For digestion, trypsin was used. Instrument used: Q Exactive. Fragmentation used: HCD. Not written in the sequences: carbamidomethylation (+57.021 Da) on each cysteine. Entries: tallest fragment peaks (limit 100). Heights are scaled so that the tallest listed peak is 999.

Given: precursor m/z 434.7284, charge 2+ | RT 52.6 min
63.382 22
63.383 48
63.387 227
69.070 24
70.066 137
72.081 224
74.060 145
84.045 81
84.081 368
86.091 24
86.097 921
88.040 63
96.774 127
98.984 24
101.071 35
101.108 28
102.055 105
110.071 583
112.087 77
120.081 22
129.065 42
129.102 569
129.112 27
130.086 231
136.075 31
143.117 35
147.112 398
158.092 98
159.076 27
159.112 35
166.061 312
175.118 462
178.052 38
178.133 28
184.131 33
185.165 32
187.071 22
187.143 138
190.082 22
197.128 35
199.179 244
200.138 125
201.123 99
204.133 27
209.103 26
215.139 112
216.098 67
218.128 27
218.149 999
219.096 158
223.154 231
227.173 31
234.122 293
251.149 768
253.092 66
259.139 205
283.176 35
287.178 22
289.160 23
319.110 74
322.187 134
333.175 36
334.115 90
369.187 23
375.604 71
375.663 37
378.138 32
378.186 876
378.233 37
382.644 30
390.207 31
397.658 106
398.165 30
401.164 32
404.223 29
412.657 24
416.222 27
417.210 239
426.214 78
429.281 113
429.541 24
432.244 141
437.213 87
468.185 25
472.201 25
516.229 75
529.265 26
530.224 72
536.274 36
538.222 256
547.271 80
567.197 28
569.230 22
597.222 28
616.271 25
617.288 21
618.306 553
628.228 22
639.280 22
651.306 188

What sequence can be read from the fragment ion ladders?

The precursor has m/z 434.7284 and charge 2+, which gives a neutral mass of 867.442 Da.

y fragments, read from the C-terminus, starting with one water and one proton (19.018):
y1 147.112: +128.094 = K
y2 218.149: +71.037 = A
y3 333.175: +115.026 = D
y4 432.244: +99.069 = V
y5 547.271: +115.027 = D
y6 618.306: +71.035 = A
Last y -> MH+ (whole peptide): 250.14 = a gap that could be H + L/I

The b ladder begins at 1.007 (a proton) and is read from the N-terminus:
b2 251.149: +250.142 = a gap that could be H + L/I
b3 322.187: +71.038 = A
b4 437.213: +115.026 = D
b5 536.274: +99.061 = V
b6 651.306: +115.032 = D
From the last b ion up to MH+ less water: 199.13 = a gap that could be A + K

Result: [250.142 Da]ADVDAK, incomplete where a mass is shown.

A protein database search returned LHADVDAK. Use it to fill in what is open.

250.142 = LH (calculated 250.143)
The whole peptide comes to 867.445 Da, against 867.442 measured.

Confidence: 99%
Fragment ions: 72.081 immonium V, 84.081 immonium K-NH3, 86.097 immonium L/I, 88.040 immonium D, 101.108 immonium K, 110.071 immonium H, 129.102 y1-H2O, 130.086 y1-NH3, 147.112 y1, 159.076 internal AD-CO, 187.071 internal AD, 200.138 y2-H2O, 201.123 y2-NH3, 209.103 internal HA, 218.149 y2, 223.154 a2, 251.149 b2, 322.187 b3, 333.175 y3, 378.186 y7^2+, 401.164 internal ADVD, 426.214 p-NH3^2+, 432.244 y4, 437.213 b4, 529.265 y5-H2O, 536.274 b5, 547.271 y5, 618.306 y6, 651.306 b6